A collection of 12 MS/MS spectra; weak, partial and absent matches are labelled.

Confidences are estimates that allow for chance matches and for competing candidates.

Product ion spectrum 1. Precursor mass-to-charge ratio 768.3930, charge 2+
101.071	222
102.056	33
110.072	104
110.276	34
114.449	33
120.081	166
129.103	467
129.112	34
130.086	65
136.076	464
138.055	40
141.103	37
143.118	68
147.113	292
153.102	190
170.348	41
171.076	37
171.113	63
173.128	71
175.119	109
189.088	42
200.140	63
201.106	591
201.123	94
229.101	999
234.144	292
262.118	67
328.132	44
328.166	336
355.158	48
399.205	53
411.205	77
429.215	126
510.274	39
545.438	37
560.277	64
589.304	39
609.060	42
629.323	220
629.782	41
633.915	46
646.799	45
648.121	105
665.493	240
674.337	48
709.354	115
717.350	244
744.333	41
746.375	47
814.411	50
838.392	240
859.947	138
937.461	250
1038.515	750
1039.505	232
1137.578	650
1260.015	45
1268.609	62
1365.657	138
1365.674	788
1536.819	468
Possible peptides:
  VAPMVTVEC[+71.0371]TTVSK (more likely than not)
Annotated peaks: 147.113: y1, 234.144: y2, 709.354: y6, 838.392: y7, 937.461: y8, 1038.515: y9, 1137.578: y10, 1268.609: y11, 1365.674: y12, 171.113: b2, 399.205: b4, 129.103: y1-H2O, 130.086: y1-NH3, 674.337: y12-H2O++, 153.102: b2-H2O, 143.118: a2, 328.166: int. PMV, 429.215: int. PMVT, 102.056: immonium E

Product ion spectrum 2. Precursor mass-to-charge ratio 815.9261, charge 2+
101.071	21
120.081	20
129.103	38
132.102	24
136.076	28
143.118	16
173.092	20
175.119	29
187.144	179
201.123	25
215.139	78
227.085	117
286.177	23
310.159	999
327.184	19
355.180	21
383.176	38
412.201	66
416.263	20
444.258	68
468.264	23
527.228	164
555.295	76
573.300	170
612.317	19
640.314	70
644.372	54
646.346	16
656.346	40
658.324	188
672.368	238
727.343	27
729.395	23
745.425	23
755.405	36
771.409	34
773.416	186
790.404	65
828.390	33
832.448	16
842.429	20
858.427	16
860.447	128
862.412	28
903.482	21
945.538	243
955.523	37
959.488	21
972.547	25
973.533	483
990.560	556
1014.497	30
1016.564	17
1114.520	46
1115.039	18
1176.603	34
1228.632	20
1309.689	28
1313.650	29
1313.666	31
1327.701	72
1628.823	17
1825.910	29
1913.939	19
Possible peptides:
  RSTVEVTSLK[+226.0776]GDL (highly likely)
Modified residues: biotinylation on K10
Annotated peaks: 132.102: y1, 658.324: y4, 771.409: y5, 959.488: y7, 444.258: b4, 573.300: b5, 672.368: b6, 773.416: b7, 860.447: b8, 973.533: b9, 1327.701: b10, 640.314: y4-H2O, 555.295: b5-H2O, 755.405: b7-H2O, 955.523: b9-H2O, 1309.689: b10-H2O, 416.263: a4, 644.372: a6, 745.425: a7, 832.448: a8, 945.538: a9, 527.228: int. K[+226.0776]GD, 612.317: int. SLK[+226.0776]G, 656.346: int. TSLK[+226.0776]

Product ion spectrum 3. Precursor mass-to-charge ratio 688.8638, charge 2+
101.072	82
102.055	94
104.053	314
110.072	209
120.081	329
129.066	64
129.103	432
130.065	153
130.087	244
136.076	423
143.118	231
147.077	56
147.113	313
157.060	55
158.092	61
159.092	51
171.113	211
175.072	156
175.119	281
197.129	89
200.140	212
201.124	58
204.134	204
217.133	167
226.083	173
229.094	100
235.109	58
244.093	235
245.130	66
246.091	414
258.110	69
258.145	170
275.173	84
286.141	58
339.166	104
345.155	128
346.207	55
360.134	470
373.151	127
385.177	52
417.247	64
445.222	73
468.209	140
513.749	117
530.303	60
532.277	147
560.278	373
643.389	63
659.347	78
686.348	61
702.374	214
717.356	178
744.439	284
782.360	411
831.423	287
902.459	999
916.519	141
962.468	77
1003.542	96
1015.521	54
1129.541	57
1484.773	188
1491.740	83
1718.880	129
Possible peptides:
  GLDSSTATLAANVR via the M+1 peak (highly likely)
Modified residues: none
Annotated peaks: 175.119: y1, 530.303: y5, 643.389: y6, 744.439: y7, 916.519: y9, 1003.542: y10, 171.113: b2, 286.141: b3, 158.092: y1-NH3, 143.118: a2, 258.145: a3

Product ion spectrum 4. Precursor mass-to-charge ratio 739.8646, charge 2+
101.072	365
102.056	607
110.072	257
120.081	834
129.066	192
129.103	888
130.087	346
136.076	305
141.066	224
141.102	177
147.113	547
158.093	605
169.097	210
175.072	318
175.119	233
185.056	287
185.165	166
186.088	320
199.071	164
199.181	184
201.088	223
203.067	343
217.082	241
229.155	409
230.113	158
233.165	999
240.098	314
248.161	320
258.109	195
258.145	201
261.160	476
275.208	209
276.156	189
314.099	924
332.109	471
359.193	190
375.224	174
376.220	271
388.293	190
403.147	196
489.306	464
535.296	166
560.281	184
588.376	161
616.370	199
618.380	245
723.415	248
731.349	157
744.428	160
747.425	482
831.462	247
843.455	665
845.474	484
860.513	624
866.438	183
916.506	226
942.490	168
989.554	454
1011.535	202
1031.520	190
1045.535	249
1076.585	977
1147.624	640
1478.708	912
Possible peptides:
  DSEASEIQ[+0.9840]TELKK (almost certain)
Modified residues: deamidation on Q8
Annotated peaks: 147.113: y1, 275.208: y2, 388.293: y3, 618.380: y5, 747.425: y6, 860.513: y7, 989.554: y8, 1076.585: y9, 1147.624: y10, 203.067: b2, 332.109: b3, 403.147: b4, 129.103: y1-H2O, 130.087: y1-NH3, 185.056: b2-H2O, 314.099: b3-H2O, 175.072: a2, 731.349: precursor-NH3++, 102.056: immonium E

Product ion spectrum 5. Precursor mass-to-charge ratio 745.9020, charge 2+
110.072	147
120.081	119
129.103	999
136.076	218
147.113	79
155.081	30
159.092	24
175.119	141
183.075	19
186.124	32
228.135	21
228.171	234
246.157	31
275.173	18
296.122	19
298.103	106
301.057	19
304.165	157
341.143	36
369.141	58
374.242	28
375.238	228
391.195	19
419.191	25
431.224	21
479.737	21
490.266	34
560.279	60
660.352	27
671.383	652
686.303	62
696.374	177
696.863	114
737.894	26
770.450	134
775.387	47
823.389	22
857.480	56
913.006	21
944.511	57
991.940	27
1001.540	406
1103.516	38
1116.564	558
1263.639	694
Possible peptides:
  VKFN[+0.9840]GSSVPASAIGR (almost certain)
Modified residues: deamidation on N4
Annotated peaks: 175.119: y1, 671.383: y7, 770.450: y8, 857.480: y9, 944.511: y10, 1001.540: y11, 1116.564: y12, 1263.639: y13, 696.374: y14++, 228.171: b2, 375.238: b3, 490.266: b4, 391.195: int. KFN[+0.9840], 120.081: immonium F

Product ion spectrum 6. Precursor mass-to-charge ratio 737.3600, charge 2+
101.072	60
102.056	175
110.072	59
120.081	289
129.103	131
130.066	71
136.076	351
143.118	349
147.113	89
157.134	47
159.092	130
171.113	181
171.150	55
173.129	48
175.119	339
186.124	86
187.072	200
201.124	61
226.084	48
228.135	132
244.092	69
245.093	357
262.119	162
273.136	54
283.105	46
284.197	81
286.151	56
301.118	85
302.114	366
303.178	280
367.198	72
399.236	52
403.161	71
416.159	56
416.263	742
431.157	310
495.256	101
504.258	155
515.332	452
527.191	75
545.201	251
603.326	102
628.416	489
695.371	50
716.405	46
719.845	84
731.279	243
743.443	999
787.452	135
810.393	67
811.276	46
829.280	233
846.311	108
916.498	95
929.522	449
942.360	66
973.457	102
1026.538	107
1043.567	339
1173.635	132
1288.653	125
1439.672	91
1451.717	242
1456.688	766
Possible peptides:
  FN[-17.0265]GENWDLVLQR (more likely than not)
Annotated peaks: 175.119: y1, 303.178: y2, 416.263: y3, 515.332: y4, 628.416: y5, 743.443: y6, 929.522: y7, 1043.567: y8, 245.093: b2, 302.114: b3, 431.157: b4, 545.201: b5, 731.279: b6, 846.311: b7, 286.151: y2-NH3, 399.236: y3-NH3, 1026.538: y8-NH3, 527.191: b5-H2O, 829.280: b7-NH3, 942.360: b8-NH3, 403.161: a4, 187.072: int. GE, 226.084: int. EN-H2O, 244.092: int. EN, 416.159: int. NWD, 101.072: immonium Q, 102.056: immonium E, 120.081: immonium F, 159.092: immonium W

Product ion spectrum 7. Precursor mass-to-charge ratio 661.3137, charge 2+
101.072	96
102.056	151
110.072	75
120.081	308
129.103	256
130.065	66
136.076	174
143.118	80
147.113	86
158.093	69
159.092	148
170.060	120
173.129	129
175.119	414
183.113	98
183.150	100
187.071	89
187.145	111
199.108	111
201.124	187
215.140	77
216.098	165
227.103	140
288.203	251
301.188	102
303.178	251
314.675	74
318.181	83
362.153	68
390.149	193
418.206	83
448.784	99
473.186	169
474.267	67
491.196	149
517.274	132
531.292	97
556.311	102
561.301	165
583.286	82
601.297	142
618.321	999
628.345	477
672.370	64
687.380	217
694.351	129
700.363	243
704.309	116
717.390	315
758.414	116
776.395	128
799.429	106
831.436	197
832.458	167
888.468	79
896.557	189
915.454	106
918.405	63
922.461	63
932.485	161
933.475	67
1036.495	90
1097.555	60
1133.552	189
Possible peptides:
  C[+39.9949]FVTNVGSGELR (more likely than not)
Annotated peaks: 175.119: y1, 288.203: y2, 474.267: y4, 561.301: y5, 618.321: y6, 717.390: y7, 831.436: y8, 932.485: y9, 390.149: b3, 491.196: b4, 704.309: b6, 158.093: y1-NH3, 601.297: y6-NH3, 700.363: y7-NH3, 915.454: y9-NH3, 473.186: b4-H2O, 362.153: a3, 173.129: int. VT-CO, 183.113: int. VT-H2O, 187.071: int. GE, 201.124: int. VT, 216.098: int. TN, 102.056: immonium E, 120.081: immonium F

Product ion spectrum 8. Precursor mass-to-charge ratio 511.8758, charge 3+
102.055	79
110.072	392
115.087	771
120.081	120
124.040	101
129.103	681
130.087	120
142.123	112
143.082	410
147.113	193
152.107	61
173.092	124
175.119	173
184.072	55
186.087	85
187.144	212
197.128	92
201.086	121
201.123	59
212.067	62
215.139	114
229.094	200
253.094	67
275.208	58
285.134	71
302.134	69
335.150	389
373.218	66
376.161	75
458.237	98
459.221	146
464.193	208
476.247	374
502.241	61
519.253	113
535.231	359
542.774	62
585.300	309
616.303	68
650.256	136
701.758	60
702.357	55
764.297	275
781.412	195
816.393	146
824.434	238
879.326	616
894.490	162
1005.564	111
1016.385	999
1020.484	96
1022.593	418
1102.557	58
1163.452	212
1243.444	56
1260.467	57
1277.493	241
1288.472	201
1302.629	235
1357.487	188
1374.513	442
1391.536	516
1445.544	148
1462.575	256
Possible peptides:
  AANNFHDNDAEC[+57.0215]R (almost certain)
Modified residues: carbamidomethylation on C12
Annotated peaks: 175.119: y1, 335.150: y2, 464.193: y3, 535.231: y4, 650.256: y5, 764.297: y6, 879.326: y7, 1016.385: y8, 1163.452: y9, 1277.493: y10, 1391.536: y11, 1462.575: y12, 143.082: b2, 1260.467: y10-NH3, 1374.513: y11-NH3, 1445.544: y12-NH3, 115.087: a2, 173.092: int. AE-CO, 186.087: int. AN, 201.086: int. AE, 229.094: int. NN, 253.094: int. HD, 285.134: int. FH, 376.161: int. NNF, 102.055: immonium E, 110.072: immonium H, 120.081: immonium F

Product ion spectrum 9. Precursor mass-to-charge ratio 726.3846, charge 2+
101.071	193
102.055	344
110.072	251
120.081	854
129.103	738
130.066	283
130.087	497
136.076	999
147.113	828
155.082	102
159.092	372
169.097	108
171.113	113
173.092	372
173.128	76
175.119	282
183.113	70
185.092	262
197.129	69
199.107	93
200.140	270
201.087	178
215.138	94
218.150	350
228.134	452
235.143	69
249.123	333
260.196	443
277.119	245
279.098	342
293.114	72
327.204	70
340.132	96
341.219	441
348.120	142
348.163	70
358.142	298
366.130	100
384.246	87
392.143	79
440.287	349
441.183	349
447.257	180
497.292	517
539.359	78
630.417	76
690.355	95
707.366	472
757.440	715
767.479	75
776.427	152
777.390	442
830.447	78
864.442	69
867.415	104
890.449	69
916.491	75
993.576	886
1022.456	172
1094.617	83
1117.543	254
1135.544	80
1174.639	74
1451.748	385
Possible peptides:
  C[+39.9949]ITTPEHLSIVAK (more likely than not)
Annotated peaks: 147.113: y1, 218.150: y2, 630.417: y6, 767.479: y7, 384.246: y7++, 993.576: y9, 497.292: y9++, 1094.617: y10, 358.142: b3, 1022.456: b9, 1135.544: b10, 129.103: y1-H2O, 130.087: y1-NH3, 200.140: y2-H2O, 340.132: b3-H2O, 441.183: b4-H2O, 1117.543: b10-H2O, 1451.748: precursor, 102.055: immonium E, 110.072: immonium H

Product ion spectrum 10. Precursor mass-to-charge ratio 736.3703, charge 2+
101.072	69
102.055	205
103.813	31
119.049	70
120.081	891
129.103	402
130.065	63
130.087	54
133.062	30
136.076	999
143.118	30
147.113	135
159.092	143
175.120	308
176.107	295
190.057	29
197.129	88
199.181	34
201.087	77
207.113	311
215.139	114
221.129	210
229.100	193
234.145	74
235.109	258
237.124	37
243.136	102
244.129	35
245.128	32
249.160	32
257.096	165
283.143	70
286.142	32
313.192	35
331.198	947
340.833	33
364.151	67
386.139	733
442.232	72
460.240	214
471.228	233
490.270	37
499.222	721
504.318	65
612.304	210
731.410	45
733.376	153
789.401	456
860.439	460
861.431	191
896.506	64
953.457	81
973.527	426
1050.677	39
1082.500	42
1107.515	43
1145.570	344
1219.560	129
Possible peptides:
  C[+39.9949]LEILASLEEPSK (more likely than not)
Annotated peaks: 147.113: y1, 234.145: y2, 331.198: y3, 460.240: y4, 789.401: y7, 860.439: y8, 973.527: y9, 257.096: b2, 386.139: b3, 499.222: b4, 612.304: b5, 129.103: y1-H2O, 130.087: y1-NH3, 442.232: y4-H2O, 229.100: a2, 471.228: a4, 215.139: int. LE-CO, 243.136: int. LE, 102.055: immonium E

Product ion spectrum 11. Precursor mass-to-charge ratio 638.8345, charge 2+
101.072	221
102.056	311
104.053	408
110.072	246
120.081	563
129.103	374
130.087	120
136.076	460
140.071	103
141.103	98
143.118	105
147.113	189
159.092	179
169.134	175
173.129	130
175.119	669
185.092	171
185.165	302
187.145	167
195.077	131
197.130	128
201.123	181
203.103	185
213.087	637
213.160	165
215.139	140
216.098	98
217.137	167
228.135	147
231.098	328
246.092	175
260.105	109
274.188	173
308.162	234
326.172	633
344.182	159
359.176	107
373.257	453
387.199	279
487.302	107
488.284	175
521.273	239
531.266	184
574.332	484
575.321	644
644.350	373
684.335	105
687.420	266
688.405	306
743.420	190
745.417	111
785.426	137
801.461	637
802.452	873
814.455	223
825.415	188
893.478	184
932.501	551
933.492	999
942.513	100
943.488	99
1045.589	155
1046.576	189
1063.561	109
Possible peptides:
  ETIMNLSN[+0.9840]VVR (highly likely)
  ETIMNLSNVVR via the M+1 peak (less likely)
Modified residues: deamidation on N8
Annotated peaks, assuming the first: 175.119: y1, 274.188: y2, 373.257: y3, 488.284: y4, 575.321: y5, 688.405: y6, 802.452: y7, 933.492: y8, 1046.576: y9, 231.098: b2, 344.182: b3, 785.426: y7-NH3, 213.087: b2-H2O, 326.172: b3-H2O, 684.335: b6-H2O, 102.056: a1, 203.103: a2, 173.129: int. LS-CO, 187.145: int. TI-CO, 197.130: int. TI-H2O, 201.123: int. LS, 215.139: int. TI, 228.135: int. NL, 246.092: int. MN, 359.176: int. IMN, 104.053: immonium M

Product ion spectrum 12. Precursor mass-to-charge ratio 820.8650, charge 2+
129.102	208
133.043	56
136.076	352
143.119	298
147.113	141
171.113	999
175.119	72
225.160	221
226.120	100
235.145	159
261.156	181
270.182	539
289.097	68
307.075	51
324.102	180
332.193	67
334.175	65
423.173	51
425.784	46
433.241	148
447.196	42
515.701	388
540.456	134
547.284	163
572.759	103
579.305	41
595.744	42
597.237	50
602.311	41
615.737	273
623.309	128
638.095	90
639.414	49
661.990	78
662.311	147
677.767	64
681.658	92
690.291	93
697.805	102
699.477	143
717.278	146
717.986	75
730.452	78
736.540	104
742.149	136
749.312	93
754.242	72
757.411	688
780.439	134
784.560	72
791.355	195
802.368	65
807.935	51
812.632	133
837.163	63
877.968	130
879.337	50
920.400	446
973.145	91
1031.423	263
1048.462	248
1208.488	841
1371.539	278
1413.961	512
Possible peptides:
  VAVYC[+57.0215]QEEN[+0.9840]NTANK (highly likely)
Modified residues: carbamidomethylation on C5 and deamidation on N9
Annotated peaks: 147.113: y1, 261.156: y2, 332.193: y3, 547.284: y5, 662.311: y6, 791.355: y7, 920.400: y8, 1048.462: y9, 1371.539: y11, 171.113: b2, 270.182: b3, 433.241: b4, 1208.488: b10, 129.102: y1-H2O, 1031.423: y9-NH3, 595.744: y10-H2O++, 677.767: y11-NH3++, 143.119: a2, 289.097: int. C[+57.0215]Q, 324.102: int. YC[+57.0215], 334.175: int. AVY, 423.173: int. VYC[+57.0215], 133.043: immonium C(cam), 136.076: immonium Y

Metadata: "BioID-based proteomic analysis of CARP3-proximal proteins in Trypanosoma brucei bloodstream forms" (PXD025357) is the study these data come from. The biological source of the sample is Trypanosoma brucei. Protein digestion was performed with trypsin. Data were collected on Q Exactive. Multiply charged fragments may be listed at their singly charged m/z, since the data were charge-deconvoluted.